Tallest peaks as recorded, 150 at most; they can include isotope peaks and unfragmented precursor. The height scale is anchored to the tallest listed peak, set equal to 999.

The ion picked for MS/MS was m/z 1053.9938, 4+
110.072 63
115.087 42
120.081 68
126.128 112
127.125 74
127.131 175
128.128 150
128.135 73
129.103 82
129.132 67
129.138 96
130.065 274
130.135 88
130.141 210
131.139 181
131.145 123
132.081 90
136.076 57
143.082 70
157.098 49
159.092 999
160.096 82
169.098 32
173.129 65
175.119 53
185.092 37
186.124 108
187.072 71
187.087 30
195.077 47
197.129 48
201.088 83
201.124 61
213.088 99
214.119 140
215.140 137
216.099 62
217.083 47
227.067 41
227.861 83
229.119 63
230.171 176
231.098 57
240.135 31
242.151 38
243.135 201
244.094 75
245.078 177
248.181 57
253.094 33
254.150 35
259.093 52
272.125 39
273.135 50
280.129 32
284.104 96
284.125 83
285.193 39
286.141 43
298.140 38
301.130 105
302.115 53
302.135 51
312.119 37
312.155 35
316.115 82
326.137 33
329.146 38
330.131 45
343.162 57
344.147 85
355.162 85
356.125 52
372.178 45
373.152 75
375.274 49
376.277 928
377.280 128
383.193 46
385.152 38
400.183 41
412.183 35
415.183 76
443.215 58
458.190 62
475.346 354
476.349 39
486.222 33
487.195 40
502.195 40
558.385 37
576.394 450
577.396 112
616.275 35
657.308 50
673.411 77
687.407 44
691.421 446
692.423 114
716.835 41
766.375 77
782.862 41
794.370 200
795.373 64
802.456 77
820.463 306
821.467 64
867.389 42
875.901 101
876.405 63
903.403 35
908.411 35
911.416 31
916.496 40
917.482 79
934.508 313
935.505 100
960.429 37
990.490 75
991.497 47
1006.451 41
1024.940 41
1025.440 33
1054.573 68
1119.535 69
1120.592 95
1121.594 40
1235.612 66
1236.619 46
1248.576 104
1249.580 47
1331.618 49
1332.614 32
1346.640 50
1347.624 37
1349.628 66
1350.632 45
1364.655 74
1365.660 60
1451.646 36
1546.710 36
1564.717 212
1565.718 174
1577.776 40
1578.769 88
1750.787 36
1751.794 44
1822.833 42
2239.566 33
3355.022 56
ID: IEEAVDHPVEETTNWADEVAAETVGGVEDWNEDTVK[+229.1629] - confident
PTMs: a TMT 6/10/11-plex tag on K36
Formula: C179[13C]4H275N44[15N]O69
Calculated mass: 4211.9498 Da
Precursor mass error: -0.9 ppm
Matched intensity: 84%
Bonds covered: 22 of 35
Measured neutral mass: 4211.946 Da
Assigned peaks: 159.092 (Imm-W), 376.277 (y1), 576.394 (y3), 691.421 (y4), 475.346 (y2), 934.508 (y6), 820.463 (y5), 1564.717 (b14), 130.141 (tag reporter), 243.135 (b2), 794.370 (b7), 131.139 (tag reporter), 245.078 (DE internal), 230.171 (cleaved tag), 127.131 (tag reporter), 1565.718 (b14 isotope), 128.128 (tag reporter), 214.119 (VGG internal), 215.140 (a2), 377.280 (y1 isotope), 131.145 (tag reporter), 692.423 (y4 isotope), 577.396 (y3 isotope), 126.128 (tag reporter), 301.130 (NW internal), 1248.576 (b11), 875.901 (b15++), 935.505 (y6 isotope), 213.088 (ET-H2O internal), 129.138 (tag reporter), 1120.592 (y7), 130.135 (tag reporter), 344.147 (DEV internal), 201.088 (EA internal), 284.125 (AET-H2O internal), 129.103 (VG-CO internal), 316.115 (ADE internal), 160.096 (Imm-W isotope), 917.482 (y6-NH3), 766.375 (a7), 673.411 (y4-H2O), 802.456 (y5-H2O), 415.183 (EAVD internal), 244.094 (NE internal), 373.152 (WAD internal), 990.490 (b9), 1364.655 (y9), 127.125 (tag reporter), 128.135 (tag reporter), 187.072 (AD internal), 143.082 (AA internal), 1119.535 (b10), 129.132 (tag reporter), 1235.612 (y8), 1349.628 (b12), 173.129 (TV-CO internal), 795.373 (b7 isotope), 821.467 (y5 isotope), 229.119 (VE internal), 110.072 (Imm-H), 876.405 (b15++ isotope), 216.099 (TN internal), 201.124 (TV internal), 1365.660 (y9 isotope), 443.215 (b4), 231.098 (ET internal), 343.162 (GGVE internal), 302.115 (DW internal), 259.093 (EE internal), 302.135 (AET internal), 273.135 (NW-CO internal), 657.308 (b6), 1346.640 (y9-H2O), 1331.618 (b12-H2O), 157.098 (VG internal), 197.129 (PV internal), 991.497 (b9 isotope), 217.083 (DT internal), 1249.580 (b11 isotope), 1236.619 (y8 isotope), 1350.632 (b12 isotope), 330.131 (EEA internal), 372.178 (b3), 1751.794 (b15 isotope), 286.141 (AVD internal), 115.087 (AA-CO internal), 867.389 (b15-NH3++), 716.835 (b13-H2O++), 227.067 (DE-H2O internal), 782.862 (b14++), 1024.940 (b18-NH3++), 502.195 (WADE internal), 1121.594 (y7 isotope), 487.195 (NWAD internal), 1577.776 (y12), 916.496 (y6-H2O), 476.349 (y2 isotope), 272.125 (AAE internal), 242.151 (VAA internal), 960.429 (b17-NH3++), 558.385 (y3-H2O), 312.119 (EEA-H2O internal), 1347.624 (y9-NH3), 1750.787 (b15), 1546.710 (b14-H2O), 253.094 (DH internal), 326.137 (DEV-H2O internal), 1025.440 (b18-NH3++ isotope), 1332.614 (b12-H2O isotope), 911.416 (b16++)

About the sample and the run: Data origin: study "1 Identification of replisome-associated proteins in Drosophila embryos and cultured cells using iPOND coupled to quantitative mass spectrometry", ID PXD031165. Sample organism: Drosophila melanogaster. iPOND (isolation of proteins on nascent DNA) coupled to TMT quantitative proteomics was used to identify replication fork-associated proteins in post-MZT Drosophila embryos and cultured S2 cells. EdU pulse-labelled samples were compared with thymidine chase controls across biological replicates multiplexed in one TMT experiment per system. Sample conditions: extract: iPOND streptavidin pull-down of EdU-labelled nascent chromatin; multiplexed conditions: EdU pulse and thymidine chase replicates. Protease for the digest: trypsin. The data were collected using HCD fragmentation.